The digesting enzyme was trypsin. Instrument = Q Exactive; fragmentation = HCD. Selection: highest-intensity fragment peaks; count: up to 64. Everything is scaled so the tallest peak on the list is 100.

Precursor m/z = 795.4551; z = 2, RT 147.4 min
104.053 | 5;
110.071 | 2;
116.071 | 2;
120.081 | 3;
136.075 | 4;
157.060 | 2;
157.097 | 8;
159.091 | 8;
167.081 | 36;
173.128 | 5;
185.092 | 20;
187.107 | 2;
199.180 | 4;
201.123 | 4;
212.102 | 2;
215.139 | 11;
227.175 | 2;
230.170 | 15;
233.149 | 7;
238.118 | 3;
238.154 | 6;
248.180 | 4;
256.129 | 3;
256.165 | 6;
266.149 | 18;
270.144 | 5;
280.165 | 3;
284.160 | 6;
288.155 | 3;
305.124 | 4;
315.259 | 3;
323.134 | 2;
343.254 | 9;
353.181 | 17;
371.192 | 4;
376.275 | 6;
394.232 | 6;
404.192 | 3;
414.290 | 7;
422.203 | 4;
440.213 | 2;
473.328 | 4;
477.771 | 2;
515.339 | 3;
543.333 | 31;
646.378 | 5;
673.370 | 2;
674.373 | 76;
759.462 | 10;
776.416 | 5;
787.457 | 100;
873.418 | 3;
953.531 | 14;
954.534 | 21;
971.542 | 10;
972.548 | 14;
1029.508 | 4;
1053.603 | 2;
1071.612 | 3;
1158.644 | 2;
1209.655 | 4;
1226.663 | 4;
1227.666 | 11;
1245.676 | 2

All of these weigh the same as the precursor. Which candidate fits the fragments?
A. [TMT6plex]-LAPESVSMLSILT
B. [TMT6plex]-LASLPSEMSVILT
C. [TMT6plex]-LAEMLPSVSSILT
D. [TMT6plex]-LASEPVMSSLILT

Select C ([TMT6plex]-LAEMLPSVSSILT). Matched b and y ions per candidate: 3 for A, 3 for B, 7 for C and 3 for D.

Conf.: confident, 99%
Annotated peaks: {"787.457": "b5+", "674.373": "b4+", "167.081": "int(PS-H2O)", "543.333": "b3+", "185.092": "int(PS)", "266.149": "int(PSV-H2O)", "230.170": "whole tag", "953.531": "b7-H2O+", "215.139": "y2-H2O+", "971.542": "b7+", "759.462": "a5+", "343.254": "b1+", "157.097": "int(PS-CO)", "414.290": "b2+", "233.149": "y2+", "284.160": "int(PSV)", "270.144": "int(SSI-H2O)", "104.053": "immonium M", "646.378": "a4+", "173.128": "int(SI-CO)", "371.192": "int(PSVS)", "199.180": "int(IL-CO)", "1226.663": "b10-H2O+", "201.123": "int(SI)", "315.259": "a1+", "515.339": "a3+", "288.155": "int(SSI)", "187.107": "int(SV)", "227.175": "int(IL)"}